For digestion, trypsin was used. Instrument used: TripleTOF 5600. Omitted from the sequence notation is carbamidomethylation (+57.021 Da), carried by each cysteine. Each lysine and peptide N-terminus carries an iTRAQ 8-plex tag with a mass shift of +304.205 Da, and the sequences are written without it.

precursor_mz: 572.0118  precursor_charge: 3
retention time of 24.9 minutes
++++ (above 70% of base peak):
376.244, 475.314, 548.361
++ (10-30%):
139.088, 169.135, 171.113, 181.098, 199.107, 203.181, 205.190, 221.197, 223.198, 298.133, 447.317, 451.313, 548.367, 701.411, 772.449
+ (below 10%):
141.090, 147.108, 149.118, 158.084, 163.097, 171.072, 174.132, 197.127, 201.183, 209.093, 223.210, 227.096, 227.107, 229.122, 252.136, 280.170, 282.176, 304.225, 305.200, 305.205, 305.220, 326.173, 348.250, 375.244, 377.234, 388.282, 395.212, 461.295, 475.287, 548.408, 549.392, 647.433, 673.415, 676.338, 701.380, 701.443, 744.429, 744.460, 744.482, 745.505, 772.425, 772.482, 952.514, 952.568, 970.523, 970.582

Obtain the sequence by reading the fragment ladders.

With a charge of 3+, the precursor at m/z 572.0118 amounts to 1713.014 Da as a neutral molecule.

The y series is read from the C-terminus and starts from water plus a proton (19.018):
y1 451.313: +432.295 = K(+304.21)
y2 548.367: +97.054 = P
y3 647.433: +99.066 = V
y4 744.482: +97.049 = P
Beyond the last y ion, up to the whole peptide (MH+): 969.54 = a gap, not read here

Start at 1.007 (a proton) and follow the b series from the N-terminus:
b1 376.244: +375.237 = A with the terminal +304.21
b2 475.314: +99.070 = V
b4 701.411: +226.097 = a gap, perhaps E + P
b5 772.449: +71.038 = A

Given the precursor mass, the b ion at 772.449 and the y ion at 744.482 break bonds that are 198.10 apart: a gap, perhaps P + T

Putting the steps together: AV[226.097 Da]A[198.10 Da]PVPK. This is not a full sequence.

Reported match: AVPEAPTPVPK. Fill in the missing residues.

Gap 226.097 -> PE (226.095)
Gap 198.10 -> PT (198.100)
Calculated mass 1713.029 Da; observed 1713.014 Da.

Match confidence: very strong
Matched peaks:
451.313  y(1)
548.367  y(2)
647.433  y(3)
744.482  y(4)
376.244  b(1)
475.314  b(2)
701.411  b(4)
772.449  b(5)
970.523  b(7)
952.514  b(7)-H2O
348.250  a(1)
447.317  a(2)
673.415  a(4)
171.113  int(PT-CO)
197.127  int(VP)
199.107  int(PT)